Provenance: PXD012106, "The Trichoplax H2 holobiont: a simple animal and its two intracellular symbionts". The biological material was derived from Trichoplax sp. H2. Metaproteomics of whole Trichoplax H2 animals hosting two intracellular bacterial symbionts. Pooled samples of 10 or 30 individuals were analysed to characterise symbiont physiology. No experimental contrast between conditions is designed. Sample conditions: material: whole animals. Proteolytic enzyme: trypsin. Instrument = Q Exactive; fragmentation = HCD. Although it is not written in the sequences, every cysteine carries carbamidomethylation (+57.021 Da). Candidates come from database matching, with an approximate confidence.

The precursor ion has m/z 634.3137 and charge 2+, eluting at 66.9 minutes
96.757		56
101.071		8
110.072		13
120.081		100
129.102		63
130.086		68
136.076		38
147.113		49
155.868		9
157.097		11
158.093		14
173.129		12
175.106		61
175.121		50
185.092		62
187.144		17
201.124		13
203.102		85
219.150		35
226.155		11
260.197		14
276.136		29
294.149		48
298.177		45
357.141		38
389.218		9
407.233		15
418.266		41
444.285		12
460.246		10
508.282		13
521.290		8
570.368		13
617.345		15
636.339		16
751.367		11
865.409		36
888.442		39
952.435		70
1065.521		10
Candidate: TTISNDGATIM[Oxidation]K, 99%
Precursor error: +0.2 ppm
Bond coverage: 9 of 11
Protein match: T-complex protein 1 subunit eta (TRIADDRAFT_51102, B3SBX6)
Order taken from the database: G7-A8
Matched peaks: 129.102: y1-H2O, 130.086: y1-NH3, 147.113: y1, 173.129: internal IS-CO, 175.106: a2, 185.092: b2-H2O, 201.124: internal IS, 203.102: b2, 276.136: y2-H2O, 294.149: y2, 298.177: b3-H2O, 407.233: y3, 444.285: y4-CH4SO, 508.282: y4, 636.339: y6, 751.367: y7, 865.409: y8, 888.442: y9-CH4SO, 952.435: y9, 1065.521: y10